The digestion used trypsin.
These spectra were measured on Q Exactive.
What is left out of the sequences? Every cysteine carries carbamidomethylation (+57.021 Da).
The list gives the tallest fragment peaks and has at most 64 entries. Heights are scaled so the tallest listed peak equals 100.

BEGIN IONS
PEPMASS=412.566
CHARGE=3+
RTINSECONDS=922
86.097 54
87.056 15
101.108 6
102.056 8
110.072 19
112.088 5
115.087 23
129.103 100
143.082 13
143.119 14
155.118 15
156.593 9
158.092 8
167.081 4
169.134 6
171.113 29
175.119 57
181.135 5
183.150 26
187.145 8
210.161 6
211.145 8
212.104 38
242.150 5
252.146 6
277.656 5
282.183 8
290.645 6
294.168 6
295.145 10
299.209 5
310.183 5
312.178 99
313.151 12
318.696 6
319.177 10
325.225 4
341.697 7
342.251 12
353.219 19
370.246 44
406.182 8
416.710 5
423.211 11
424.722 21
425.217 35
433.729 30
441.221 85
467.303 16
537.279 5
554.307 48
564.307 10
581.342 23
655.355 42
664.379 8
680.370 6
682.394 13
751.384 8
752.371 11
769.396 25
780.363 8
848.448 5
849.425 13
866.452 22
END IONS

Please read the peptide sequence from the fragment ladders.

Since the precursor at m/z 412.566 has charge 3+, its neutral mass is 1234.676 Da.

With water plus a proton (19.018) as the starting point, the y ladder from the C-terminus reads:
y1 175.119: +156.101 = R
y2 312.178: +137.059 = H
y3 441.221: +129.043 = E
y4 554.307: +113.086 = L/I
y5 655.355: +101.048 = T
y6 769.396: +114.041 = N
y7 866.452: +97.056 = P
From the final y ion to the full peptide (MH+): 369.23 = residues not identified by this step

Reading from the N-terminal end, the b series starts at a proton (1.007):
b? 299.209: +298.202 = residues not identified by this step
b? 370.246: +71.037 = A
b? 467.303: +97.057 = P
b? 581.342: +114.039 = N
b? 682.394: +101.052 = T

Putting the steps together: {298.202}APNTLEHR. This is not a full sequence. Each L may be isoleucine.

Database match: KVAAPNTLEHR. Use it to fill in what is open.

298.202: KVA, 298.200 by calculation
Its calculated mass is 1234.678 Da, and the precursor gives 1234.676.

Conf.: 99%
Fragment matches: immonium L/I (86.097) | immonium N (87.056) | a1 (101.108) | immonium E (102.056) | immonium H (110.072) | immonium R-NH3 (112.088) | int. AA-CO (115.087) | int. AA (143.082) | int. VA-CO (143.119) | y2++ (156.593) | y1-NH3 (158.092) | int. VA (171.113) | y1 (175.119) | b2-H2O (210.161) | b2-NH3 (211.145) | int. PN (212.104) | int. VAA (242.150) | y4++ (277.656) | b3-NH3 (282.183) | y2-H2O (294.168) | b3 (299.209) | y2 (312.178) | int. PNT (313.151) | y5-H2O++ (319.177) | b7++ (341.697) | a4 (342.251) | b4-NH3 (353.219) | b4 (370.246) | y3-H2O (423.211) | y7-H2O++ (424.722) | y7-NH3++ (425.217) | y7++ (433.729) | y3 (441.221) | b5 (467.303) | y4-NH3 (537.279) | y4 (554.307) | b6 (581.342) | y5 (655.355) | b7-H2O (664.379) | b7 (682.394) | y6-H2O (751.384) | y6-NH3 (752.371) | y6 (769.396) | y7-H2O (848.448) | y7-NH3 (849.425) | y7 (866.452)